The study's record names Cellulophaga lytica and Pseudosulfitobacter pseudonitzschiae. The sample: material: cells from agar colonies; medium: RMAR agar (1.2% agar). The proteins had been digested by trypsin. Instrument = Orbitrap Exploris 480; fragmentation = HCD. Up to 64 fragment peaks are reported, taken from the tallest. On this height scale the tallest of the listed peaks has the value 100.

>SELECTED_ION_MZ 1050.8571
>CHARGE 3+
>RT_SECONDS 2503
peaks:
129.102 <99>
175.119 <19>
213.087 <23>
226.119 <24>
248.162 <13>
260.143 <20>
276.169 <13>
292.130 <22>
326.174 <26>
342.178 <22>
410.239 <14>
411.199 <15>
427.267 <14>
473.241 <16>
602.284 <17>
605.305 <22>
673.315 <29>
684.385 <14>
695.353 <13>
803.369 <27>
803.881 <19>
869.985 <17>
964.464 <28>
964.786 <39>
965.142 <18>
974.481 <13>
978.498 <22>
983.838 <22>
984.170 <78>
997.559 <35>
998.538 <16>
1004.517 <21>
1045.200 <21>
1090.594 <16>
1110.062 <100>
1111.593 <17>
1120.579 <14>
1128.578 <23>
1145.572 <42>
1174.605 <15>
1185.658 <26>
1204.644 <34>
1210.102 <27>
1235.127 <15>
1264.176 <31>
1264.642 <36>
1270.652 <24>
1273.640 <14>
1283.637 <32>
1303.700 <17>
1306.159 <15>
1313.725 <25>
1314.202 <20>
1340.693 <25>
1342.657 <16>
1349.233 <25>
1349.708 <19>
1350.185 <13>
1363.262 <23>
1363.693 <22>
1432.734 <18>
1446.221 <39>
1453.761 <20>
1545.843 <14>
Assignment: MKPDLFEAPDYYNIDDLLSEEHKLVR
How sure: fairly confident
Chemical formula: C142H216N34O45S | Theoretical neutral mass: 3149.5380 Da | Precursor error: +3.7 ppm | Share of listed intensity explained: 26% | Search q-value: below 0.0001 | Protein match: Glutaryl-CoA dehydrogenase (Celly_1694, F0RAW2) | Precursor neutral mass: 3149.549 Da | Order not shown by the fragments: M1-K2, P3-L5, P9-I14, D15-L18, S19-V25
Peak annotations: 1110.062 [y18++]; 1145.572 [y19++]; 1446.221 [y24++]; 997.559 [y8]; 1283.637 [y21++]; 1210.102 [y20++]; 326.174 [internal-PDL]; 1045.200 [parent-NH3+++]; 1453.761 [y12]; 260.143 [b2]; 175.119 [y1]; 602.284 [internal-PDLFE]; 473.241 [internal-PDLF]